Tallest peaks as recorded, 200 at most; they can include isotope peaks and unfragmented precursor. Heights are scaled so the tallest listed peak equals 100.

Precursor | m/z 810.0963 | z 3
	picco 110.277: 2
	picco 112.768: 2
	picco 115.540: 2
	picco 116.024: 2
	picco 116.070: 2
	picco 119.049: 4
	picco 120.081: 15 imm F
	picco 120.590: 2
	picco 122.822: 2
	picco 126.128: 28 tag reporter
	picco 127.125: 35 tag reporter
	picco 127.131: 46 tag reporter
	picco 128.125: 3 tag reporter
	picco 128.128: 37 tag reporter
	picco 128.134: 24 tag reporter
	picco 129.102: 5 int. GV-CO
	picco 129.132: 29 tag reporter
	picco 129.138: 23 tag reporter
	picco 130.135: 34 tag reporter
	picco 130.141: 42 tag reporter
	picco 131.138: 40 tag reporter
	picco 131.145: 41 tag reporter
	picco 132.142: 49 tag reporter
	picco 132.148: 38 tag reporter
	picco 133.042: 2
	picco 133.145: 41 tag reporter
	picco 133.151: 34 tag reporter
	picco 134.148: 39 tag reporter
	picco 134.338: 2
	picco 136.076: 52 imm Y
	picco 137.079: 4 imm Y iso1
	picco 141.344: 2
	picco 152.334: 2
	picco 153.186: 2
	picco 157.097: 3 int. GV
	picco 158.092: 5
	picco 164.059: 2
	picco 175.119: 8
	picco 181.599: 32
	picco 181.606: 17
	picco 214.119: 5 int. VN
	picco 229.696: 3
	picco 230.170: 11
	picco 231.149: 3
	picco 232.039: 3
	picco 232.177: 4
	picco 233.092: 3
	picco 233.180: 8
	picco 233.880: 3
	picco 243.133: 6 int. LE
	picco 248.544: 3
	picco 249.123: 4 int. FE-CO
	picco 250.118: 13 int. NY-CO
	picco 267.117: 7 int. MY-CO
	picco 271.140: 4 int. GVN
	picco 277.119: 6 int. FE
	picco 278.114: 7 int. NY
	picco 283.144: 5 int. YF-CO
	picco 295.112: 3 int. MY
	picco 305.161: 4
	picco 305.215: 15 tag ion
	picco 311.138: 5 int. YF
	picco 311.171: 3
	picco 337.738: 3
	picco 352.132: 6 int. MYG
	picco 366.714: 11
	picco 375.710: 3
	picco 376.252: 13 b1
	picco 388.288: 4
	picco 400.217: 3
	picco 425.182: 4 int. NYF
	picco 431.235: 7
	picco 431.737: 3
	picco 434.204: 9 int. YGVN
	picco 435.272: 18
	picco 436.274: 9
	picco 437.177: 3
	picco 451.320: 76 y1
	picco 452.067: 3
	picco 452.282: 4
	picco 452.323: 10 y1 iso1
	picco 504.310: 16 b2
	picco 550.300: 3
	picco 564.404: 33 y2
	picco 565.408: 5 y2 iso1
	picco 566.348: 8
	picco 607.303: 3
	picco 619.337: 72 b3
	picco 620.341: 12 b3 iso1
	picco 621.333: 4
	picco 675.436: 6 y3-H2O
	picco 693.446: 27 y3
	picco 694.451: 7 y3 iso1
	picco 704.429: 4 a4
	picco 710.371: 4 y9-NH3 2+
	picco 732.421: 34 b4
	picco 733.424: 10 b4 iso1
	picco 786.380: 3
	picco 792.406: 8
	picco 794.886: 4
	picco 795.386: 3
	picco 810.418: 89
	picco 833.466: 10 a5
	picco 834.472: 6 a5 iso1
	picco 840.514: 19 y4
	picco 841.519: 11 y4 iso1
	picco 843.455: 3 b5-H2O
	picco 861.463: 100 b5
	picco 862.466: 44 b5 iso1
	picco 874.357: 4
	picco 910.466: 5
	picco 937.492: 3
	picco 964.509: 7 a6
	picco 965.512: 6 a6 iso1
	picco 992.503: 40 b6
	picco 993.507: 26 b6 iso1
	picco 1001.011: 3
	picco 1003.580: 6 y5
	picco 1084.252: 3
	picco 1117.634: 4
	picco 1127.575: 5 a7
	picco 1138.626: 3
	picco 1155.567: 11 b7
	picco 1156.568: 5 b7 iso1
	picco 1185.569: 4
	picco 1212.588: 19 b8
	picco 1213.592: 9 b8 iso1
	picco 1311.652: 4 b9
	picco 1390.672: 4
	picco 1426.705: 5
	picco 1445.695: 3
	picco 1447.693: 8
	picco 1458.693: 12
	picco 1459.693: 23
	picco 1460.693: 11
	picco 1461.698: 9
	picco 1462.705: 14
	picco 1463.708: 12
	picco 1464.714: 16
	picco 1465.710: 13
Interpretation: (+304.21)-AQDLEMYGVNYFEIK(+304.21)
Probability correct: 0.99
Calculated monoisotopic mass: 2427.2641 Da; Error: +1.2 ppm; Share of listed intensity explained: 74%; Backbone bonds with an ion: 14 of 14; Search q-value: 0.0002; Species: Mus musculus; Neutral mass: 2427.267 Da; Specificity: one end was not made by the enzyme; Order not fixed by the main ion series: none

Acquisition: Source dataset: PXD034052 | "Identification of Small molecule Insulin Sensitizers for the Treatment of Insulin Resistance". Taxon: Mus musculus. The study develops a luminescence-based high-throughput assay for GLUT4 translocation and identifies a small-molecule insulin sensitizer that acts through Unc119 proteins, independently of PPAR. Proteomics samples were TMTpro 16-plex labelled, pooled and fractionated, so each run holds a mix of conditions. Protein digestion was performed with trypsin. The measurements used Orbitrap Eclipse as the mass spectrometer and HCD for fragmentation.